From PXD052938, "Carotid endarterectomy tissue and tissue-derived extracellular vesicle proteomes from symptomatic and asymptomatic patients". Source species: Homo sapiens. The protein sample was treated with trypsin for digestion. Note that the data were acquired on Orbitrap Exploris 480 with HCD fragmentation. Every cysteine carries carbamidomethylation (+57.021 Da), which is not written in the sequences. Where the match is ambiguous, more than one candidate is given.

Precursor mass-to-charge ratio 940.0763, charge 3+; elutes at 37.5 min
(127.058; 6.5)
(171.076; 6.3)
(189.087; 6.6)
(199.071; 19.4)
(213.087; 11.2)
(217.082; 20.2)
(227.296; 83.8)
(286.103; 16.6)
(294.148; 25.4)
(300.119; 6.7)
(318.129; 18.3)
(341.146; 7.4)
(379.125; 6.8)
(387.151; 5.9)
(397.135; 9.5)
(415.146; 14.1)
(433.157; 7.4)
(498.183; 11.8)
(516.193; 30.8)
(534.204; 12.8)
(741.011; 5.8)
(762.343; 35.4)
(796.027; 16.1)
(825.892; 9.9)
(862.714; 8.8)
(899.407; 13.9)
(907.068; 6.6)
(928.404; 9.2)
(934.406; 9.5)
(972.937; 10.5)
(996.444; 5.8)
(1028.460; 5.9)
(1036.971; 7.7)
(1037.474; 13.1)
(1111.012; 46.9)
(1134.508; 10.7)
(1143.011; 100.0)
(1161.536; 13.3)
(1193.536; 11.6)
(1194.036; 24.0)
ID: ESSETPDQFM[Oxidation]TADETRNLQNVDM[Oxidation]K [high]
Elemental formula: C113H180N32O48S2
Protein match: CD44 antigen (CD44, P16070)
Residues: 716-739
Taxon: Homo sapiens
Precursor neutral mass: 2817.207 Da
Residues the ladder does not order: E1-S2, S3-E4, P6-D7, T11-D22, M23-K24
Fragment ions:
y19^2+ 1143.01
y19-CH4SO^2+ 1111.01
b5-H2O 516.19
y2 294.15
y20^2+ isotope 1194.04
b2 217.08
b2-H2O 199.07
SET internal 318.13
b3-H2O 286.10
b4-H2O 415.15
y15^2+ 899.41
y20-CH4SO^2+ 1161.54
y17^2+ isotope 1037.47
b5 534.20
y20^2+ 1193.54
PD internal 213.09
y19-NH3^2+ 1134.51
y16^2+ 972.94
y14^2+ 825.89
parent-NH3^3+ 934.41
y17^2+ 1036.97
PDQ internal 341.15
b4 433.16
SET-H2O internal 300.12
a2 189.09
y17-NH3^2+ 1028.46